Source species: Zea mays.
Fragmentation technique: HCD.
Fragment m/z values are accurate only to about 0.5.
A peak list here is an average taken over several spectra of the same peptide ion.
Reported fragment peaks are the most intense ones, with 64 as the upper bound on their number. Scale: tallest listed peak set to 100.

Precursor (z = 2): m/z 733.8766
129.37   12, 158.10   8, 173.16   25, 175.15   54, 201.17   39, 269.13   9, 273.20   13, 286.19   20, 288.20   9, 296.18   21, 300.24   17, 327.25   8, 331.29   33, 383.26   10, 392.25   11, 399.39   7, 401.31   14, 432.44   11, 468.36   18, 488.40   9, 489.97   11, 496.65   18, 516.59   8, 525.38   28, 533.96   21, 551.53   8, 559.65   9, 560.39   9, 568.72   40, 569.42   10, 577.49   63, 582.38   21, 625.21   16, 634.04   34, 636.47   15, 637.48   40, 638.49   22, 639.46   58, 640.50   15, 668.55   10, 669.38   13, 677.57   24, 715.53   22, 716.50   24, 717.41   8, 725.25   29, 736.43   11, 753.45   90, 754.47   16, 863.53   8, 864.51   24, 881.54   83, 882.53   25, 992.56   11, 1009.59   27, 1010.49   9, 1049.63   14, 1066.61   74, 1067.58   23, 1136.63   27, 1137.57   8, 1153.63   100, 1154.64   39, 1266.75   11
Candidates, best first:
1. LSISGQQNGGGHGVR (0.99)
Formula: C59H99N23O21
Matched intensity: 72%
Explained peaks:
129.37   12 <none>, 158.10   8 <none>, 173.16   25 <a2>, 175.15   54 <y1>, 201.17   39 <b2>, 269.13   9 <none>, 273.20   13 <none>, 286.19   20 <none>, 288.20   9 <none>, 296.18   21 <b3-H2O>, 300.24   17 <none>, 327.25   8 <none>, 331.29   33 <y3>, 383.26   10 <b4-H2O>, 392.25   11 <none>, 399.39   7 <none>, 401.31   14 <b4>, 432.44   11 <none>, 468.36   18 <y4>, 488.40   9 <none>, 489.97   11 <none>, 496.65   18 <none>, 516.59   8 <none>, 525.38   28 <y5>, 533.96   21 <y11 2+>, 551.53   8 <none>, 559.65   9 <none>, 560.39   9 <none>, 568.72   40 <none>, 569.42   10 <b6-NH3>, 577.49   63 <y12 2+>, 582.38   21 <y6>, 625.21   16 <none>, 634.04   34 <y13 2+>, 636.47   15 <none>, 637.48   40 <none>, 638.49   22 <none>, 639.46   58 <y7>, 640.50   15 <y7 13C>, 668.55   10 <none>, 669.38   13 <none>, 677.57   24 <y14 2+>, 715.53   22 <none>, 716.50   24 <none>, 717.41   8 <none>, 725.25   29 <prec-H2O 2+>, 736.43   11 <y8-NH3>, 753.45   90 <y8>, 754.47   16 <y8 13C>, 863.53   8 <y9-H2O>, 864.51   24 <y9-NH3>, 881.54   83 <y9>, 882.53   25 <y9 13C>, 992.56   11 <y10-NH3>, 1009.59   27 <y10>, 1010.49   9 <y10 13C>, 1049.63   14 <none>, 1066.61   74 <y11>, 1067.58   23 <y11 13C>, 1136.63   27 <b12>, 1137.57   8 <b12 13C>, 1153.63   100 <y12>, 1154.64   39 <y12 13C>, 1266.75   11 <y13>